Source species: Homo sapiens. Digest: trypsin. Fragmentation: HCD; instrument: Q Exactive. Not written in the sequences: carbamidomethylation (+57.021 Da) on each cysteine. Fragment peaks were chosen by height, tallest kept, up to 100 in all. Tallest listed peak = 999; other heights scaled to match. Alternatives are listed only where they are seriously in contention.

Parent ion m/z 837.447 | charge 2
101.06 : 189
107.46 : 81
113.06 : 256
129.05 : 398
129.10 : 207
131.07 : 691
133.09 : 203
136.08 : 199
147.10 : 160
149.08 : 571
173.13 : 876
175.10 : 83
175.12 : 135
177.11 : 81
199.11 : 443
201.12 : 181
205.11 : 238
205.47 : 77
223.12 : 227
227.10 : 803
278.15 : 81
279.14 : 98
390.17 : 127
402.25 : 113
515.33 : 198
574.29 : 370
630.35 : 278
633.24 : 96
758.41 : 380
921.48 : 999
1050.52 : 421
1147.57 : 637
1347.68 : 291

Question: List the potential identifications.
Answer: AVRSIPEYQDINLR - 0.99

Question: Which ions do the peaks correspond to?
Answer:
- 175.12: y1
- 402.25: y3
- 515.33: y4
- 630.35: y5
- 758.41: y6
- 921.48: y7
- 1050.52: y8
- 1147.57: y9
- 574.29: y9 2+
- 1347.68: y11
- 390.17: internal PEY
- 136.08: imm Y

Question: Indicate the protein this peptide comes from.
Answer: Biotin--protein ligase (HLCS, P50747), residues 552 to 565.

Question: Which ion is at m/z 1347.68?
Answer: m/z 1347.68 is y11: the last 11 residues (SIPEYQDINLR), charge 1+.

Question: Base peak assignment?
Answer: That's y7 at m/z 921.48, in other words the last 7 residues (YQDINLR), charge 1+.